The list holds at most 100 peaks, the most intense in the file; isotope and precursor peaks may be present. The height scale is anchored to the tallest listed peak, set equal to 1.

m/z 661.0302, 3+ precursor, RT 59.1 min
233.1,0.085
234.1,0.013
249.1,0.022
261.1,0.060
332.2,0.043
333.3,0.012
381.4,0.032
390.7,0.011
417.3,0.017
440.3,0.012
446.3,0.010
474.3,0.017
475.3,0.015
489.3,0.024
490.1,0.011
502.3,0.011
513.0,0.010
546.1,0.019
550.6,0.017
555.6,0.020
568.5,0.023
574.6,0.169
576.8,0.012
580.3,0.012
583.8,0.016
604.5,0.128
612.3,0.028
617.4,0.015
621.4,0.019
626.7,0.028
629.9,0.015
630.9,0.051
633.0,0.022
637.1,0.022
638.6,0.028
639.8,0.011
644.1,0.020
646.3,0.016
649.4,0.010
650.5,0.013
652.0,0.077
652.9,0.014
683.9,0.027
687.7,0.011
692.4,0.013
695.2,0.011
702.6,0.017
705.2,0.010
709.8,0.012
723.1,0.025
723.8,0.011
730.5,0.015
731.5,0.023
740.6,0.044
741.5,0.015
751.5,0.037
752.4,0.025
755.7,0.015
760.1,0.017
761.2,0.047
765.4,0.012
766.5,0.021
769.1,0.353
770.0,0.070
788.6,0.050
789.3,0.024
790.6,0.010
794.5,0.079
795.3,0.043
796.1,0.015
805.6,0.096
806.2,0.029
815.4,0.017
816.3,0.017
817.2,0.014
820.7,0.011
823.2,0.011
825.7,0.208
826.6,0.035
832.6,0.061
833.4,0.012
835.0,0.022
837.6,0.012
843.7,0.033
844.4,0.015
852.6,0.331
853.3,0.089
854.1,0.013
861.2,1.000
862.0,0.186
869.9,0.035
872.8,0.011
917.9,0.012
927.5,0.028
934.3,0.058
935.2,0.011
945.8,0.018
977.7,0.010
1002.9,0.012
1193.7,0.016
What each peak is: 381.4: y3; 683.9: y12++; 740.6: y13++; 769.1: y14++; 825.7: y15++; 861.2: y16++; 574.6: y16+++; 261.1: b2; 332.2: b3; 233.1: a2
Hits:
* FIALGLDVKEDEAAKHPK (very strong)
Theoretical neutral mass: 1980.0680 Da
Precursor mass error: +0.4 ppm
Explained intensity: 43%
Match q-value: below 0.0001
Organism: Staphylococcus aureus
Observed mass: 1980.069 Da
Stretches of unproven order: F1-I2, D7-K15, H16-K18

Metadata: In terms of species, the sample is from Staphylococcus aureus subsp. aureus str. Newman. The digesting enzyme was trypsin. The method of fragmentation was CID. Low-resolution MS/MS; allow 0.5 m/z on fragment masses.